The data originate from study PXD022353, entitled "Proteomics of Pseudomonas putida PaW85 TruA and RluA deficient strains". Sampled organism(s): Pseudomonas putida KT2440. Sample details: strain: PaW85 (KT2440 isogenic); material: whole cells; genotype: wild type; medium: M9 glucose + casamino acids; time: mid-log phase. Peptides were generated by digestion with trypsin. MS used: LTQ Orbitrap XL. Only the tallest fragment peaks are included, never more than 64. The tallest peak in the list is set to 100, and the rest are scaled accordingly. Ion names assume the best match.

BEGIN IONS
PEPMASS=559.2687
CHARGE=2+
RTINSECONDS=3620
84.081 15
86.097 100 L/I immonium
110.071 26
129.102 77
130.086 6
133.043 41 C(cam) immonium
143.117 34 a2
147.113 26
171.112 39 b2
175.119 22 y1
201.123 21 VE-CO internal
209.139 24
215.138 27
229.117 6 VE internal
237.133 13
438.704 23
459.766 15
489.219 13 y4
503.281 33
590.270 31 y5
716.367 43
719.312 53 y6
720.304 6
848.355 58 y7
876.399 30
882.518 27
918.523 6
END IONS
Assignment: GLVEETGC[+57.0215]PR
Chance of being right: 99%
Competing matches: none found
Elemental formula: C45H76N14O17S
Calculated monoisotopic mass: 1116.5234 Da
Error: -0.5 ppm
Bond coverage: 6 of 9
Source protein: Histidine lysine / arginine / ornithine ABC transporter-ATP binding subunit (hisP, Q88EI0)
Location: 225-234
Measured neutral mass: 1116.523 Da
Order taken from the database: G1-L2, G7-P9